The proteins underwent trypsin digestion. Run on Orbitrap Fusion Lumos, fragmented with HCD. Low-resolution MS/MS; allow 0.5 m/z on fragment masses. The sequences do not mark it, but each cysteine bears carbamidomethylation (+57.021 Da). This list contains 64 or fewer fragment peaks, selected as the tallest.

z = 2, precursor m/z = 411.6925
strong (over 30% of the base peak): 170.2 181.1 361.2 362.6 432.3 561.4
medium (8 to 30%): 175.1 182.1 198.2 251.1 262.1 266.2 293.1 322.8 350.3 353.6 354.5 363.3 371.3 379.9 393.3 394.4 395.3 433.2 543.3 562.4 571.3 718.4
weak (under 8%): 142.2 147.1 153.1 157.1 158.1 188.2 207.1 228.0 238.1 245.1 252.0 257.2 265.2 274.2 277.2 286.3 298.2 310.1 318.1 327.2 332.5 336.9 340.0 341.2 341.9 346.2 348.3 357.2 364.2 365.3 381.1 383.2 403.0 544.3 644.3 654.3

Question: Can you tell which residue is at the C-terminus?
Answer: Arginine, R.

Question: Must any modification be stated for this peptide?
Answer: Yes, list oxidation on M2.

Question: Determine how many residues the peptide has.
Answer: 7 residues.

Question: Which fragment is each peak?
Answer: 175.1 = y(1), 245.1 = b(2)-NH3, 257.2 = y(2)-NH3, 262.1 = b(2), 274.2 = y(2), 361.2 = y(3), 363.3 = a(3), 432.3 = y(4), 433.2 = y(4) iso1, 543.3 = y(5)-H2O, 561.4 = y(5), 562.4 = y(5) iso1

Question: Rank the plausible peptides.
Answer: {"NM[Oxidation]EASVR": "very high"}